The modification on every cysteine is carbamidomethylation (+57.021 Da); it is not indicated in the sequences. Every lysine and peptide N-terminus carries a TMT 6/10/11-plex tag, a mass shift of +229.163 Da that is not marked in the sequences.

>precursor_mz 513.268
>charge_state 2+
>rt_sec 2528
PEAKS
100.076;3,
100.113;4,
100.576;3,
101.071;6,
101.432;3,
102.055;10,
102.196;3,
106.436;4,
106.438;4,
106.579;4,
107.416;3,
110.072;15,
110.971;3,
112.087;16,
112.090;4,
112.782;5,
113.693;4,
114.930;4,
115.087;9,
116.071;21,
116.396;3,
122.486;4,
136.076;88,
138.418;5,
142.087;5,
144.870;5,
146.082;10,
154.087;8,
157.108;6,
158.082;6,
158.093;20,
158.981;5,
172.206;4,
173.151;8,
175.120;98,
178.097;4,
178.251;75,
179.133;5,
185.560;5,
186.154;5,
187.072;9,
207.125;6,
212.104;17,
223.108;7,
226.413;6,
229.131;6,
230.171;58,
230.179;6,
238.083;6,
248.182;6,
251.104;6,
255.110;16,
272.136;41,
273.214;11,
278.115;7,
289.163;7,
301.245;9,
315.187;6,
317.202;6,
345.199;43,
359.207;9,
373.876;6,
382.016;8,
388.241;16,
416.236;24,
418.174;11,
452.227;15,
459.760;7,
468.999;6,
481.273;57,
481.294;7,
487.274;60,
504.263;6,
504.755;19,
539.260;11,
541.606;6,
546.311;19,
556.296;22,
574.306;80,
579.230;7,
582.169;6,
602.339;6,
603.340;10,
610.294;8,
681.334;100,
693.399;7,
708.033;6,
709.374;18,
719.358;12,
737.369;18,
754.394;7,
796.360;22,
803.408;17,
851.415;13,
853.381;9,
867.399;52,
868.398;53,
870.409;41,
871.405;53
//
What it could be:
  DAASYNR [firm]
Formula: C40[13C]4H69N12[15N]O15; Species: Desulfitobacterium hafniense; Residues the ladder does not order: none
Peak identities: 175.120 (y1); 289.163 (y2); 452.227 (y3); 539.260 (y4); 610.294 (y5); 681.334 (y6); 345.199 (b1); 416.236 (b2); 487.274 (b3); 574.306 (b4); 737.369 (b5); 851.415 (b6); 157.108 (y1-H2O); 158.093 (y1-NH3); 272.136 (y2-NH3); 556.296 (b4-H2O); 719.358 (b5-H2O); 317.202 (a1); 388.241 (a2); 546.311 (a4); 709.374 (a5); 504.263 (parent-H2O^2); 504.755 (parent-NH3^2); 223.108 (internal-SY-CO); 251.104 (internal-SY); 278.115 (internal-YN); 112.087 (R-NH3 immonium); 136.076 (Y immonium); 230.171 (cleaved tag)

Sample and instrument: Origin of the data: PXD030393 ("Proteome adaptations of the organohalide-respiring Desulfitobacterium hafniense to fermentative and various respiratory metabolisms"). The specimen is from Desulfitobacterium hafniense DCB-2. Proteolytic enzyme: trypsin. For these measurements the instrument was Orbitrap Fusion Lumos and fragmentation was done by HCD.